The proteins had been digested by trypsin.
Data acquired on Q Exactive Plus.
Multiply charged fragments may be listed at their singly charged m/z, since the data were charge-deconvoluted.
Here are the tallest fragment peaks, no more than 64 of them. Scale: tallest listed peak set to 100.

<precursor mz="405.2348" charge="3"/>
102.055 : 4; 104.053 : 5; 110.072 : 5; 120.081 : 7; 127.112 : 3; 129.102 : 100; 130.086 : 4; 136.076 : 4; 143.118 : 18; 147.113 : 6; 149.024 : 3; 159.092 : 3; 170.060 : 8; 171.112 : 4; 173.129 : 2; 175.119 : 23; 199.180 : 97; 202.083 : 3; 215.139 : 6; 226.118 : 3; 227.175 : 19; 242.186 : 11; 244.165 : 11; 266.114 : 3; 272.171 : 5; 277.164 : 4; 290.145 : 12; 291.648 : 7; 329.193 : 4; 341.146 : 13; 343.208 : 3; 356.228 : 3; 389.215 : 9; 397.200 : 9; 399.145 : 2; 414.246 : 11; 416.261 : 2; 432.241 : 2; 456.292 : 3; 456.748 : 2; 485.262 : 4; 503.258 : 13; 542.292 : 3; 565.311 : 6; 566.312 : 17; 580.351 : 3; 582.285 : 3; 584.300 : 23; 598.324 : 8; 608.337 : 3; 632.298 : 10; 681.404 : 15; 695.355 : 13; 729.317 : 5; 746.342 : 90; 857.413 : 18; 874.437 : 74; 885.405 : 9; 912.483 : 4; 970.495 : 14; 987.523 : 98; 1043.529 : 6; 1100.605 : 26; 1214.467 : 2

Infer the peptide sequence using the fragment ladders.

The precursor's neutral mass is 1212.683 Da, given m/z 405.2348 and charge 3+.

y fragments, read from the C-terminus, starting with one water and one proton (19.018):
y1 175.119: +156.101 = R
y2 290.145: +115.026 = D
y3 389.215: +99.070 = V
y4 503.258: +114.043 = N
y5 632.298: +129.040 = E
y6 746.342: +114.044 = N
y7 874.437: +128.095 = K
y8 987.523: +113.086 = L/I
y9 1100.605: +113.082 = L/I
From the last y ion up to MH+: 113.08 = L/I

LILKNENVDR matches; calculated mass 1212.683 Da. The masses do not tell L from I, so that choice is not read from the ladders.

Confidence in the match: 99%
Peak identities: {"y1": 175.12, "y2": 290.15, "y3": 389.22, "y4": 503.26, "y5": 632.30, "y6": 746.34, "y7": 874.44, "y8": 987.52, "y9": 1100.61, "b2": 227.18, "y6-NH3": 729.32, "y7-NH3": 857.41, "y8-NH3": 970.50, "y8-H2O(2+)": 485.26, "y9-NH3(2+)": 542.29, "a2": 199.18, "internal-LK": 242.19, "internal-LKN": 356.23, "imm. E": 102.06}